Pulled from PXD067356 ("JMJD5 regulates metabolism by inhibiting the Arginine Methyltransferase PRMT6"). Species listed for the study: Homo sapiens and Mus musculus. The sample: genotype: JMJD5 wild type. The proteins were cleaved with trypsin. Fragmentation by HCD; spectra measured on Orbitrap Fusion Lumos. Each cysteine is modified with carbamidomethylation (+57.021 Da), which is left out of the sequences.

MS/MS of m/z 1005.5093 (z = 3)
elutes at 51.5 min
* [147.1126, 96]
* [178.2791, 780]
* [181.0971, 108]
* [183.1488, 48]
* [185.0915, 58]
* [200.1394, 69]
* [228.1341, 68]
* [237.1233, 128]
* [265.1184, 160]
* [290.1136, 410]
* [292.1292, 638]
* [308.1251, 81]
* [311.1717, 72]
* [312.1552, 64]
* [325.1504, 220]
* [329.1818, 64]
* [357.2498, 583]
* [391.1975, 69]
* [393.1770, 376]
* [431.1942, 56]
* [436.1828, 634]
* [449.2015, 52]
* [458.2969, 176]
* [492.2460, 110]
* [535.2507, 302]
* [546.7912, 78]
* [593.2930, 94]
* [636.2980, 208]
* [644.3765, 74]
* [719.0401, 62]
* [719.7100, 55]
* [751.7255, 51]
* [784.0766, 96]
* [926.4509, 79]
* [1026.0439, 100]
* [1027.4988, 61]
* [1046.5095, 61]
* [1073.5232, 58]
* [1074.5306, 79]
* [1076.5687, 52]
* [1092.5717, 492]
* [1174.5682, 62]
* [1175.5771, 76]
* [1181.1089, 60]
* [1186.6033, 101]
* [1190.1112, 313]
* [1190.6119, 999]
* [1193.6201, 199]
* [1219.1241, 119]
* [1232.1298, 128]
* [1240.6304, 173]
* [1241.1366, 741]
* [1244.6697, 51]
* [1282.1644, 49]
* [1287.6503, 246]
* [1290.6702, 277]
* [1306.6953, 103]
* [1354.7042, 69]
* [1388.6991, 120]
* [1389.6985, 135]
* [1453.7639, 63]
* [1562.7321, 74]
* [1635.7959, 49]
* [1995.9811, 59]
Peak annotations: y1 (147.1126), y3 (357.2498), y4 (458.2969), y5 (644.3765), y9 (1092.5717), y9²⁺ (546.7912), y10 (1193.6201), y11 (1306.6953), y12 (1453.7639), y21²⁺ (1190.1112), y22²⁺ (1240.6304), b2 (308.1251), b3 (436.1828), b4 (535.2507), b5 (636.2980), y21-H2O²⁺ (1181.1089), y22-NH3²⁺ (1232.1298), b2-H2O (290.1136), QVT-H2O internal (311.1717), QVT internal (329.1818), YQV internal (391.1975), TPMT internal (431.1942), TPSY internal (449.2015), YQVT internal (492.2460)
Likeliest peptide: (carb)-TYQVTPMTPRSANAFLTPSYTWTPLK - tentative